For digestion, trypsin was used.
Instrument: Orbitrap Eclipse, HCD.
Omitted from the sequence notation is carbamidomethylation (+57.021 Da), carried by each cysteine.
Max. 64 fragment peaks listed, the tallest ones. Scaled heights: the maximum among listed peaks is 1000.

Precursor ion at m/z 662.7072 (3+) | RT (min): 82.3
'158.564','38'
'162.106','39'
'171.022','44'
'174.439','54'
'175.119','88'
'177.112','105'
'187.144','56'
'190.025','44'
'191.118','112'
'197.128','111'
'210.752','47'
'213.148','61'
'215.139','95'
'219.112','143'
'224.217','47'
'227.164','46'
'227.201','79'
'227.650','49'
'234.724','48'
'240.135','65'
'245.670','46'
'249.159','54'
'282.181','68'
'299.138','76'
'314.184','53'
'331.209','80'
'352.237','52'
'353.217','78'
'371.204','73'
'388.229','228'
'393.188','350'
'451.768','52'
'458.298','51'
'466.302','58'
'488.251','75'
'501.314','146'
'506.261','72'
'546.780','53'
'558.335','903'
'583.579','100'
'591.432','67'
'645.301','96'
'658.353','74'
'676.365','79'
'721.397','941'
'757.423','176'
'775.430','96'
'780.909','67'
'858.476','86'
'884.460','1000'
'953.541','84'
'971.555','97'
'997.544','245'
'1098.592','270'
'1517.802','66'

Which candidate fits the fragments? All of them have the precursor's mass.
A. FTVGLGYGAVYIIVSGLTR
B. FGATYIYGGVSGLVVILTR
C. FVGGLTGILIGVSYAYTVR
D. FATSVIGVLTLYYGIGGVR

Option D. For the b and y ions, the match counts are 1 for A, 1 for B, 1 for C and 13 for D.

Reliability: 0.99
Labelled peaks: y1 175.119, int(LT-CO) 187.144, a2 191.118, int(LT-H2O) 197.128, int(LT) 215.139, b2 219.112, y3-NH3 314.184, y3 331.209, y4-NH3 371.204, y4 388.229, b5-H2O 488.251, y5 501.314, b5 506.261, y6 558.335, b7-H2O 658.353, b7 676.365, y7 721.397, b8-H2O 757.423, b8 775.430, y8 884.460, b10-H2O 971.555, y9 997.544, y10 1098.592